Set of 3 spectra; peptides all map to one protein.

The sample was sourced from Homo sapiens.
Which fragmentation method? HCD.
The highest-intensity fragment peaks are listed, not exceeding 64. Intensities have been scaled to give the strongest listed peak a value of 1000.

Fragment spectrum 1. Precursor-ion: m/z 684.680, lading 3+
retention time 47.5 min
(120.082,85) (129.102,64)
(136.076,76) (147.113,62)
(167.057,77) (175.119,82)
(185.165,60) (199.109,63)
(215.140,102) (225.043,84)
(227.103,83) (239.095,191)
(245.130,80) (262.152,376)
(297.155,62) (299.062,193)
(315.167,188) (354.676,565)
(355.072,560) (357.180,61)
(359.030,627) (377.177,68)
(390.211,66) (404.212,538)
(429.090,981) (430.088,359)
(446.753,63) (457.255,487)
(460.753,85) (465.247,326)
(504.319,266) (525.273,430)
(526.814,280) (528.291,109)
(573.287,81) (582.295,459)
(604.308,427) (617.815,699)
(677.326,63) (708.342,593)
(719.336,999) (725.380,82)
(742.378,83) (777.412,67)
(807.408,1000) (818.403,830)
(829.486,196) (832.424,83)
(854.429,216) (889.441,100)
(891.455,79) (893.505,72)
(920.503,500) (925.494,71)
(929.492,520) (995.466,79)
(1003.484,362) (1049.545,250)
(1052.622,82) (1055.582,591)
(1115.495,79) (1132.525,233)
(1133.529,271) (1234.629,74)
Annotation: y1 (175.119), y2 (262.152), y3 (377.177), y5 (604.308), y6 (719.336), y7 (818.403), y8 (889.441), y9 (1003.484), y10 (1132.525), b6 (708.342), b6(2+) (354.676), b7 (807.408), b7(2+) (404.212), b8 (920.503), b8(2+) (460.753), b9 (1049.545), b9(2+) (525.273), b10(2+) (582.295), b11 (1234.629), b11(2+) (617.815), y10-NH3 (1115.495), b10-H2O(2+) (573.287), internal-IEN (357.180), y10 13C (1133.529)
First choice: RHEGLDVIENAVDNLDSR
Certainty: high, 90%
Competing matches: n/a

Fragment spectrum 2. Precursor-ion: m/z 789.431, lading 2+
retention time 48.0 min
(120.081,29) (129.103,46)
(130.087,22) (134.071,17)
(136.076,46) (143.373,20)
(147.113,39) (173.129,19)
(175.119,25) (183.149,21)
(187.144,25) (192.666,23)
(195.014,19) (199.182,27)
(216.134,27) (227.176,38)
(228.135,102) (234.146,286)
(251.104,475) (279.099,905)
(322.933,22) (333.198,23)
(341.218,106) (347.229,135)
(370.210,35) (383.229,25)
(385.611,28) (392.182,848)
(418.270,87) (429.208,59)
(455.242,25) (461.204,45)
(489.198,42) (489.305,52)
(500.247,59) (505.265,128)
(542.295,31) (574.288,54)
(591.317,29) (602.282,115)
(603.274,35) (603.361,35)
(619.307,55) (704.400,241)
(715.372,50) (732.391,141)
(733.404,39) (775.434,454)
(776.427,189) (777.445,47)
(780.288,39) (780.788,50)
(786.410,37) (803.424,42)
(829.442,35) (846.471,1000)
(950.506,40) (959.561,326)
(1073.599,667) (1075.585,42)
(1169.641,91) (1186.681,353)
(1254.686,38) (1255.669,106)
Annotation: y1 (147.113), y2 (234.146), y3 (347.229), y4 (418.270), y5 (489.305), y7 (704.400), y8 (775.434), y9 (846.471), y10 (959.561), y11 (1073.599), y12 (1186.681), b2 (279.099), b3 (392.182), b4 (505.265), b5 (619.307), b6 (732.391), b7 (803.424), y1-H2O (129.103), y1-NH3 (130.087), y2-H2O (216.134), y9-NH3 (829.442), b5-NH3 (602.282), b6-NH3 (715.372), b7-NH3 (786.410), a2 (251.104), a5 (591.317), internal-LL-CO (199.182), internal-LL (227.176), internal-LN (228.135), internal-LLN (341.218), internal-NLAA (370.210), imm Y (136.076)
First choice: DYLLNLAATNAAISK
Certainty: very high, 99%
Competing matches: n/a

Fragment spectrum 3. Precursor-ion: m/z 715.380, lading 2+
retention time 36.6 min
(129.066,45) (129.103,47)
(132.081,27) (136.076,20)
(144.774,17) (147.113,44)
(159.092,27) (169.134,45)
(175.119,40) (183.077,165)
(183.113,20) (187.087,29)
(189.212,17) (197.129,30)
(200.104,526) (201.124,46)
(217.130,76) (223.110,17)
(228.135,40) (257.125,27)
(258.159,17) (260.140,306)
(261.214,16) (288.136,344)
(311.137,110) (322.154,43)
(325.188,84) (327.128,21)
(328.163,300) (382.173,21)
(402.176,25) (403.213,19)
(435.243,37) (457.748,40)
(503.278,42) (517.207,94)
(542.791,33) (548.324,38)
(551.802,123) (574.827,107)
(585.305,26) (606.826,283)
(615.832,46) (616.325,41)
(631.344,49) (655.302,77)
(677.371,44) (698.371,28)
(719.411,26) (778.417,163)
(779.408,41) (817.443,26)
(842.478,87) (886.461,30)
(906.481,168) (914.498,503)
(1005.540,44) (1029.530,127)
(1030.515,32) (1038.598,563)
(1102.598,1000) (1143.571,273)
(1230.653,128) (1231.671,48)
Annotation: y1 (175.119), y2 (322.154), y3 (435.243), y4 (548.324), y5 (677.371), y6 (778.417), y7 (906.481), y8 (1005.540), y8(2+) (503.278), y9 (1102.598), y9(2+) (551.802), y10 (1230.653), y10(2+) (615.832), b2 (200.104), b3 (328.163), y2-CH4SO (258.159), y7-CH4SO (842.478), y9-CH4SO (1038.598), y9-H2O(2+) (542.791), y10-H2O(2+) (606.826), b2-NH3 (183.077), b3-NH3 (311.137), internal-PV-CO (169.134), internal-PV (197.129), internal-VQ (228.135), internal-QQ (257.125), internal-QPV (325.188)
First choice: AQQPVQTELLM[Oxidation]R
Certainty: very high, 99%
Competing matches: n/a

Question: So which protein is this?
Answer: SLIT-ROBO Rho GTPase-activating protein 3 (SRGAP3, O43295).

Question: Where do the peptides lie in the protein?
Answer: DYLLNLAATNAAISK (242-256), RHEGLDVIENAVDNLDSR (295-312), AQQPVQTELLMR (347-358).

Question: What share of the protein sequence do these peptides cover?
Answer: Residue count: 45 covered of 1099 total (4%).